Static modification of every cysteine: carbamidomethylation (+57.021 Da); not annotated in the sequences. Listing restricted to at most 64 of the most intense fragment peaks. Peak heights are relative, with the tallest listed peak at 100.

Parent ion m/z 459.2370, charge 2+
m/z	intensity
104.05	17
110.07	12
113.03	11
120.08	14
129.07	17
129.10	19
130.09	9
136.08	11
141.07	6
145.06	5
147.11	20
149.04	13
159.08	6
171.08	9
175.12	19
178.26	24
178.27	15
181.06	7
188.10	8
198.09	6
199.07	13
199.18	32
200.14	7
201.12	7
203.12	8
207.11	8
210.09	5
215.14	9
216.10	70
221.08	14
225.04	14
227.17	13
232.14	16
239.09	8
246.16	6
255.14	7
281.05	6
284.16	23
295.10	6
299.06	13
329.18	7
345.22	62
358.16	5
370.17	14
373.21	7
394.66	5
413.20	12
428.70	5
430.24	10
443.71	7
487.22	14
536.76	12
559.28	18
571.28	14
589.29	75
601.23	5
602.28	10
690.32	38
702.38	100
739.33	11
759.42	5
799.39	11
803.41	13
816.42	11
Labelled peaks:
| m/z | ion |
|---|---|
| 175.12 | y1 |
| 188.10 | a2 |
| 198.09 | b2-H2O |
| 199.07 | b2-NH3 |
| 216.10 | b2 |
| 232.14 | y2 |
| 329.18 | b3 |
| 345.22 | y3 |
| 358.16 | int LED |
| 571.28 | y5-H2O |
| 589.29 | y5 |
| 702.38 | y6 |
| 799.39 | y7-NH3 |
| 816.42 | y7 |
Top candidate: TNLEDIGR [0.99]
Chemical formula: C37H64N12O15
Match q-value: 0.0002
Protein: Elongation factor Ts, mitochondrial (TSFM, A0A2I3LG40)
Residues: 304-311
Precursor neutral mass: 916.459 Da
Order taken from the database: E4-D5

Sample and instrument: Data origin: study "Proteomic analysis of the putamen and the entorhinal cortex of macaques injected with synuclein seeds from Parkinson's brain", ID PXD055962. Sample details: organism: Papio (baboon). The digest was prepared with trypsin. Mass spectrometer Orbitrap Fusion Lumos, fragmentation HCD.